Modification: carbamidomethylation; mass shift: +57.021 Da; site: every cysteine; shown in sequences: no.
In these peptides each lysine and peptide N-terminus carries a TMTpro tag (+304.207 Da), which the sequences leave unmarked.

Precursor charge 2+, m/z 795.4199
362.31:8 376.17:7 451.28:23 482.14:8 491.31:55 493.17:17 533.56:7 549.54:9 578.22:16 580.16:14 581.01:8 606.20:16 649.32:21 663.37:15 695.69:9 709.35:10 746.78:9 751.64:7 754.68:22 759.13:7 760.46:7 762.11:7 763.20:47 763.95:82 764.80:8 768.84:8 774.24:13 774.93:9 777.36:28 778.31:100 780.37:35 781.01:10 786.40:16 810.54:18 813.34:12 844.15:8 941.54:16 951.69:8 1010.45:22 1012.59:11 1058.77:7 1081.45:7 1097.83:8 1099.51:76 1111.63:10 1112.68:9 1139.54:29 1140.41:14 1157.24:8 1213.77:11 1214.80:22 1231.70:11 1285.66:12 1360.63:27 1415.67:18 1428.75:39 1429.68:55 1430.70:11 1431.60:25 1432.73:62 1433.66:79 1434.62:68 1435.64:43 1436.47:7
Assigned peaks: y1 +K at 451.28, y3 +EE at 709.35, y4 +T at 810.54, y5 +M at 941.54, y6 +A at 1012.59, y7 +S at 1099.51, b1 +A at 376.17, b2 +D at 491.31, b3 +S at 578.22, b4 +A at 649.32, b5 +M at 780.37, b7 +TE at 1010.45, b8 +E at 1139.54, y7-H2O at 1081.45, prec-H2O^2+ at 786.40, b8 13C at 1140.41
Call: ADSAMTEEK
Certainty: 99%
Alternative assignments: -
Modified residues: only the fixed ones; Formula: C54[13C]14H114N12[15N]4O24S; Calculated monoisotopic mass: 1588.8264 Da; Error: -0.7 ppm; Taxon: Mus musculus

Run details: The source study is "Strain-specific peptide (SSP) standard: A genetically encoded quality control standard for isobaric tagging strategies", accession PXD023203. Sample species: Mus musculus. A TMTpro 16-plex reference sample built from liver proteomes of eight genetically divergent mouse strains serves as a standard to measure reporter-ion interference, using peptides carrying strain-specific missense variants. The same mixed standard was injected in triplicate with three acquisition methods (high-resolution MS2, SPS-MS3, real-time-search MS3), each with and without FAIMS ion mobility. Sample conditions: material: liver; mixed channels: liver from 8 mouse strains (129S1/SvImJ, A/J, C57BL/6J, CAST/EiJ, NOD/ShiLtJ, NZO/HlLtJ, PWK/PhJ, WSB/EiJ). For digestion, trypsin was used. Setup: Orbitrap Eclipse, CID. Fragment masses are of low resolution, good to about 0.5 m/z.